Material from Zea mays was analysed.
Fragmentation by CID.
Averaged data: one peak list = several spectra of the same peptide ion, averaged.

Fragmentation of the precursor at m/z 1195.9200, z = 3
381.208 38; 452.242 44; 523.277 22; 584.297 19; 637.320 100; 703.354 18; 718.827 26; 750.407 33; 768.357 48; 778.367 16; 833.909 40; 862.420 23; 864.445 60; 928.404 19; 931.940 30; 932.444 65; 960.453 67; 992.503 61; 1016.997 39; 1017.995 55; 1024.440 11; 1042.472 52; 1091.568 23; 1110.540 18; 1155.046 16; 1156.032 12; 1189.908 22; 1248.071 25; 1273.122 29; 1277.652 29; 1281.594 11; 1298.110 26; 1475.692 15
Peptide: VGQAIDNDDLPAASSVLGPSSDAQWVQNINAAFSK (confidence 0.90)
Elemental formula: C155H241N43O55
Calculated monoisotopic mass: 3584.7383 Da
Share of listed intensity explained: 64%
Cleavages seen: 15 of 34
Labelled peaks: 381.208 -> y(3) | 452.242 -> y(4) | 523.277 -> y(5) | 637.320 -> y(6) | 750.407 -> y(7) | 864.445 -> y(8) | 992.503 -> y(9) | 1091.568 -> y(10) | 1277.652 -> y(11) | 703.354 -> y(12) 2+ | 931.940 -> y(17) 2+ | 960.453 -> y(18) 2+ | 1016.997 -> y(19) 2+ | 1273.122 -> y(25) 2+ | 584.297 -> b(6) | 1024.440 -> b(10)-NH3 | 1189.908 -> precursor-H2O 3+ | 932.444 -> y(17) 2+ 13C